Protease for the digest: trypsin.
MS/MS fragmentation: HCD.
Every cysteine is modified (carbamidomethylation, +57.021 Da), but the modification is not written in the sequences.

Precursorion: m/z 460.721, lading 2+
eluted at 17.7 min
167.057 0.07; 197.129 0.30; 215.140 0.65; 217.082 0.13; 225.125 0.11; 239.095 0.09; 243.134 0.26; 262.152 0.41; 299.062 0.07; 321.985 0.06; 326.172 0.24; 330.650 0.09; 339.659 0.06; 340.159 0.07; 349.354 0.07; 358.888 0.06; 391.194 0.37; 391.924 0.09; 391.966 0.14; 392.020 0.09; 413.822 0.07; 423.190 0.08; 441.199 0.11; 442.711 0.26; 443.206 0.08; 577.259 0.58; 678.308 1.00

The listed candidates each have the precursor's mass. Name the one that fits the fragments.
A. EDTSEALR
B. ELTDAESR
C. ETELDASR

B
Looking at matched b and y ions, we get 0 for A, 6 for B and 1 for C.

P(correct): 95%
Explained peaks: {"215.140": "a2+", "217.082": "TD internal", "225.125": "b2-H2O+", "243.134": "b2+", "262.152": "y2+", "326.172": "b3-H2O+", "330.650": "y6-H2O++", "339.659": "y6++", "391.194": "y3+", "441.199": "b4-H2O+", "577.259": "y5+", "678.308": "y6+"}